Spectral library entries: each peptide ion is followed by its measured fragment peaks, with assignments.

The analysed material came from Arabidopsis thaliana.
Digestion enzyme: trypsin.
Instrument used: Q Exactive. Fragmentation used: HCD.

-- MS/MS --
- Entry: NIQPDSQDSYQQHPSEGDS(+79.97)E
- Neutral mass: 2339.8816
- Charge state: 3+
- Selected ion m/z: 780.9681
      m/z    Height assignment
=============================
  183.113         8
  185.092         3    int PS
  199.071         6
  200.139       100      a(2)
  209.092         3
  213.087         5    int PD
  217.082        17 y(2)-H3PO4
  226.248        13
  228.134        56      b(2)
  242.150         6    int IQ
  245.161        13
  252.134         4
  300.119         4   int PDS
  315.059         5      y(2)
  322.139         4
  332.109        11 y(3)-H3PO4
  339.166         9  b(3)-NH3
  356.193        46      b(3)
  389.130        12 y(4)-H3PO4
  410.168         3
  428.177         5  int QPDS
  487.108         4      y(4)
  500.163         5
  539.212         5
  543.204        11 int PDSQD
  612.227         4
  630.246         6
  654.238         4
  660.925         5
  666.598         8
  666.929        13
  672.603         5
  684.251         5
  702.258        27 y(7)-H3PO4
  748.310         9 precursor-H3PO4+++
  800.234         7      y(7)
  821.309         3
  836.330         3
  838.330         4 y(15)-H3PO4++
  839.321         9 y(8)-H3PO4
  921.362         4
  926.854         4
  935.362        19
  937.296         4      y(8)
  944.367        93 y(17)-H3PO4++
  950.353         7
  967.388         7
  985.439         4
  990.882         4
  993.356         9   y(17)++
  999.390        12
 1008.397        14 y(18)-H3PO4++
 1049.430         5
 1078.407         6
 1095.434         7 y(10)-H3PO4
 1176.391         4 y(10)-NH3
 1186.476        11
 1258.497         6 y(11)-H3PO4
 1297.511         4
 1345.529         8 y(12)-H3PO4
 1443.537         4
 1460.562         8 y(13)-H3PO4
 1499.608         4
 1672.663         4
Confidence: 99%